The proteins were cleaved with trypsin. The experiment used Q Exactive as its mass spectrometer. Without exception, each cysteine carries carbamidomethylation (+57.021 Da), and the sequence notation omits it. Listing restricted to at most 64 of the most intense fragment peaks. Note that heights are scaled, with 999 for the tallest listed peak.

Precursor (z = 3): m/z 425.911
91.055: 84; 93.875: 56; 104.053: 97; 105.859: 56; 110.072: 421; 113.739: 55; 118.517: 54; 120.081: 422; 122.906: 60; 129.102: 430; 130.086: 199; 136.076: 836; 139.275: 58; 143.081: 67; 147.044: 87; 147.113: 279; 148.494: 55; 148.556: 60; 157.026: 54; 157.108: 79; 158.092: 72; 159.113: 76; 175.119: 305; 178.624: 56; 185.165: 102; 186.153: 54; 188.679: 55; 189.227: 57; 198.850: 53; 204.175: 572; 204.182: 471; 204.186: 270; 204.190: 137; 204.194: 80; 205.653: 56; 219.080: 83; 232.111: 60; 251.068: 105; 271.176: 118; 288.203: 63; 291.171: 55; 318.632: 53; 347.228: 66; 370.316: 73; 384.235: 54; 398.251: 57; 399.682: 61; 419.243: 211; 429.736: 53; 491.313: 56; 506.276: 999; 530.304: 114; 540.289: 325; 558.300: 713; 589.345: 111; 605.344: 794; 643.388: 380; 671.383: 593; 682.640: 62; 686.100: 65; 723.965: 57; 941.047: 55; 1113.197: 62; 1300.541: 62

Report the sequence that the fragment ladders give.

The precursor appears at m/z 425.911 with charge 3+; its neutral mass is 1274.711 Da.

y ions in order from the C-terminus, measured from water plus a proton (19.018):
y1 175.119: +156.101 = R
y2 288.203: +113.084 = L/I
y3 419.243: +131.040 = M
y4 506.276: +87.033 = S
y5 605.344: +99.068 = V
Going from the last y ion to the whole peptide (MH+): 670.37 = an unresolved gap

b series, reading in from the N-terminus, initial value a proton (1.007):
b? 384.235: +383.228 = an unresolved gap
b? 558.300: +174.065 = a gap consistent with S + S
b? 671.383: +113.083 = L/I

Result: <383.228><174.065>LVSMLR, incomplete where a mass is shown. Any L could be I.

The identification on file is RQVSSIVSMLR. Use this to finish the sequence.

The gap of 383.228 is RQV, calculated 383.228.
The gap of 174.065 is SS, calculated 174.064.
Whole peptide: calculated 1274.713 Da, measured 1274.711.

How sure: almost certain, 99%
Assigned peaks: y1+ 175.119 | y2+ 288.203 | y3+ 419.243 | y4+ 506.276 | y5+ 605.344 | b3+ 384.235 | b5+ 558.300 | b6+ 671.383 | y1-H2O+ 157.108 | y1-NH3+ 158.092 | y2-NH3+ 271.176 | b5-H2O+ 540.289 | a5+ 530.304 | a6+ 643.388 | M immonium 104.053